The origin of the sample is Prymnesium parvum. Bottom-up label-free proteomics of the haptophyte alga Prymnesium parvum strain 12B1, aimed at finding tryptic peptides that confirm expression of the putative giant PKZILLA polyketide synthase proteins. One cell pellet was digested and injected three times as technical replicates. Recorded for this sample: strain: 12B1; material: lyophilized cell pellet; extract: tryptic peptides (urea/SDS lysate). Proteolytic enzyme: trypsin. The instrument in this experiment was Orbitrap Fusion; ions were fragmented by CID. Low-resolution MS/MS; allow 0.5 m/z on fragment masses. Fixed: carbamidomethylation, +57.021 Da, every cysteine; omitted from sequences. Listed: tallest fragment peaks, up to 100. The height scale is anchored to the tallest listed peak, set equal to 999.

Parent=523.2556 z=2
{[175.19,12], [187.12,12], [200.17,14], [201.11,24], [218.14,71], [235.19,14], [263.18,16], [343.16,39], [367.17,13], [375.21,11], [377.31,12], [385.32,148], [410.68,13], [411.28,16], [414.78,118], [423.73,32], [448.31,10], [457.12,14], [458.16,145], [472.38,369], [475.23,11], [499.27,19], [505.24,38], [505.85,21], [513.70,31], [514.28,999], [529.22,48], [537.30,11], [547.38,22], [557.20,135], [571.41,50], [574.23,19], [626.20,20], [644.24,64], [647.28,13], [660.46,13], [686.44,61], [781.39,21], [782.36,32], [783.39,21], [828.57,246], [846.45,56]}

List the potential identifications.
QACDVSPIR (prob. 99%)

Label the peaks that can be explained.
175.19 → y1
343.16 → b3-NH3
385.32 → y3
414.78 → y7-H2O++
423.73 → y7++
458.16 → b4-NH3
472.38 → y4
475.23 → b4
514.28 → p-H2O++
557.20 → b5-NH3
571.41 → y5
644.24 → b6-NH3
686.44 → y6
828.57 → y7-H2O
846.45 → y7

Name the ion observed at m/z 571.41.
You are looking at y5 at m/z 571.41, which corresponds to the last 5 residues (VSPIR), charge 1+.

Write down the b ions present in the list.
b4.

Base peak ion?
For m/z 514.28, the assignment is p-H2O++: the whole peptide after loss of water.